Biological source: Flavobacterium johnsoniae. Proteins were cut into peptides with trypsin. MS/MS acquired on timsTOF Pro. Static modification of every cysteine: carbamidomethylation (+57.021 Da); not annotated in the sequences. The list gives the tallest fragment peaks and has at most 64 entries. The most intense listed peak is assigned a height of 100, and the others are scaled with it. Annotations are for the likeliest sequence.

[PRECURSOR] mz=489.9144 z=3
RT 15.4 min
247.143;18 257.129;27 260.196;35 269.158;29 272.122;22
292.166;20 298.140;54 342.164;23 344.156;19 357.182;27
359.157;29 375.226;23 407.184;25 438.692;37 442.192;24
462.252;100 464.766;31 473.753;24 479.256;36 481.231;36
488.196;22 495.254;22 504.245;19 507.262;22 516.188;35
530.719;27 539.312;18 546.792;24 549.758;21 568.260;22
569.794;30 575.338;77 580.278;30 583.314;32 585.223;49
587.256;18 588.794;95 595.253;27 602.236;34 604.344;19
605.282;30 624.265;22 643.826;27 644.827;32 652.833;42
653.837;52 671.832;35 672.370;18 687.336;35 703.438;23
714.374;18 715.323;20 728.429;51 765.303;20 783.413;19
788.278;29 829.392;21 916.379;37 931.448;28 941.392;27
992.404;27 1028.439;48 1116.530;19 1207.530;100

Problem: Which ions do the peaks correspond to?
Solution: 260.196 (y2) | 375.226 (y3) | 462.252 (y4) | 575.338 (y5) | 703.438 (y6) | 588.794 (y10++) | 652.833 (y11++) | 292.166 (b2) | 765.303 (b6) | 464.766 (y8-H2O++) | 580.278 (y10-NH3++) | 643.826 (y11-H2O++) | 438.692 (b7-NH3++) | 359.157 (internal-KDD) | 488.196 (internal-KDDE)

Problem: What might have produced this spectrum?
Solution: YKDDENKISDLK
Posterior probability: 99%
Alternative assignments: -

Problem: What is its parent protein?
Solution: 5'-nucleotidase (SAMN05444388_104103, A0A1M6V6T4), residues 224 to 235; it is shared, with other genes numbering 1.

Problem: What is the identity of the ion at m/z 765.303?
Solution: The peak at m/z 765.303 belongs to b6, i.e. the first 6 residues (YKDDEN), charge 1+.

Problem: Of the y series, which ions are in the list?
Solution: y2, y3, y4, y5, y6, y10 and y11.